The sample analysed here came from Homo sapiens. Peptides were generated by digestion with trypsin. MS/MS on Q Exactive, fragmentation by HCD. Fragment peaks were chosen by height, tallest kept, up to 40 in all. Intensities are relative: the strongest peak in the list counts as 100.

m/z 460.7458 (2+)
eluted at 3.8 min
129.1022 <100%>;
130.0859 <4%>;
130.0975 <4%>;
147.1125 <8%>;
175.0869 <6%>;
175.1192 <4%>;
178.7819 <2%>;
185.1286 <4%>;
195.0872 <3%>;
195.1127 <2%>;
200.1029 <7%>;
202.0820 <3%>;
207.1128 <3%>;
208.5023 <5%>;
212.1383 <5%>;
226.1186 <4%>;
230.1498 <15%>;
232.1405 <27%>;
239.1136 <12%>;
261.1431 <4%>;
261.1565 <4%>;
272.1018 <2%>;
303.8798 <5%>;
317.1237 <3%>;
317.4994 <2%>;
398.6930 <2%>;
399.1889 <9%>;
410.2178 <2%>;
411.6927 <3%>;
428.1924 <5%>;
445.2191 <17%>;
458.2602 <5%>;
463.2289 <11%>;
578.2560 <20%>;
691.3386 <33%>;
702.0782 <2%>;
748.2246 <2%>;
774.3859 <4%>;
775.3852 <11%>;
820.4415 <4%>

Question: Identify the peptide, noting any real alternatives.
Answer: TKIDW[Oxidation]NK
Certainty: probable, 90%
Other contenders: nothing close

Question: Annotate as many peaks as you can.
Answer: y1-H2O = 129.10; y1-NH3 = 130.09; y1 = 147.11; b2-H2O = 212.14; b2 = 230.15; y2 = 261.16; y6++ = 410.22; y3-H2O = 445.22; b4 = 458.26; y3 = 463.23; y4 = 578.26; y5 = 691.34

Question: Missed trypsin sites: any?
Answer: Yes: after K2 (1 in all).

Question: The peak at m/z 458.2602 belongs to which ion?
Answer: What appears at m/z 458.2602 is b4, namely the first 4 residues (TKID), charge 1+.

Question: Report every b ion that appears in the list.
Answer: b2 and b4.

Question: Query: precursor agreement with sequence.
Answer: Error in ppm: +0.8 (calculated m/z 460.7454).